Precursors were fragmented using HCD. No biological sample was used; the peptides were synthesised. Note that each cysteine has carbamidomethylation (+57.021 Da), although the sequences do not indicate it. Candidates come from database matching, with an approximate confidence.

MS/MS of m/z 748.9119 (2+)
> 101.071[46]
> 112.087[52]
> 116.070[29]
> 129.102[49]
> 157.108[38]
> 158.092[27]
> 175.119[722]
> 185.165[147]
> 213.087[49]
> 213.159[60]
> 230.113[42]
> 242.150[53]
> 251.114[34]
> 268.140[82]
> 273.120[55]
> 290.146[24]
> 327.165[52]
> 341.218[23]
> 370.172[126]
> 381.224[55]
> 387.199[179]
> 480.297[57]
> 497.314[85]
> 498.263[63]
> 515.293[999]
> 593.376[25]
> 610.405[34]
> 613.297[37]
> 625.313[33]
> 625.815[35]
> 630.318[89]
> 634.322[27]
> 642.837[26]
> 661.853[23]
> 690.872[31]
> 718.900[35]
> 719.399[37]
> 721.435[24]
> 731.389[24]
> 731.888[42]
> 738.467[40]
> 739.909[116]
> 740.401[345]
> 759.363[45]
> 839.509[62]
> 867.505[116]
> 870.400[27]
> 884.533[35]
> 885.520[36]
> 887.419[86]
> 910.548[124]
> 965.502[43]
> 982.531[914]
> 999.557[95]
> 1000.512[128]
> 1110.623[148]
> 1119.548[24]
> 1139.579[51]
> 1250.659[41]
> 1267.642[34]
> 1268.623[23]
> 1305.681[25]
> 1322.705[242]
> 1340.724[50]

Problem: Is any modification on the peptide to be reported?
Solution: No reportable modification.

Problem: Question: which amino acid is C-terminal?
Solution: Arginine, symbol R.

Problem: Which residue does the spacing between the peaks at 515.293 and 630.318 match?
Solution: It works out to 115.025, which fits aspartate (D) (residue mass 115.027).

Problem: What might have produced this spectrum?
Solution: VLQRLQEDKPDR, probability 99%

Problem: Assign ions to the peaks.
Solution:
| m/z | ion |
|---|---|
| 175.119 | y1 |
| 290.146 | y2 |
| 387.199 | y3 |
| 515.293 | y4 |
| 630.318 | y5 |
| 759.363 | y6 |
| 887.419 | y7 |
| 1000.512 | y8 |
| 642.837 | y10^2 |
| 213.159 | b2 |
| 341.218 | b3 |
| 610.405 | b5 |
| 738.467 | b6 |
| 867.505 | b7 |
| 982.531 | b8 |
| 1110.623 | b9 |
| 1322.705 | b11 |
| 661.853 | b11^2 |
| 157.108 | y1-18 |
| 158.092 | y1-17 |
| 273.120 | y2-17 |
| 370.172 | y3-17 |
| 498.263 | y4-17 |
| 613.297 | y5-17 |
| 870.400 | y7-17 |
| 1139.579 | y9-17 |
| 1267.642 | y10-17 |
| 634.322 | y10-17^2 |
| 480.297 | b4-17 |
| 593.376 | b5-17 |
| 721.435 | b6-17 |
| 965.502 | b8-17 |
| 1305.681 | b11-17 |
| 185.165 | a2 |
| 839.509 | a7 |
| 739.909 | prec-18^2 |
| 740.401 | prec-17^2 |
| 213.087 | internal-PD |
| 242.150 | internal-LQ |
| 101.071 | immonium Q |
| 112.087 | immonium R-17 |

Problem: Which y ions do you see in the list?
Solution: y1, y2, y3, y4, y5, y6, y7, y8 and y10.

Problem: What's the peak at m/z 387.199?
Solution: The signal at m/z 387.199 is annotated y3: the last 3 residues (PDR), charge 1+.

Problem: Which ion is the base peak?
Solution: m/z 515.293 is due to y4, that is, the last 4 residues (KPDR), charge 1+.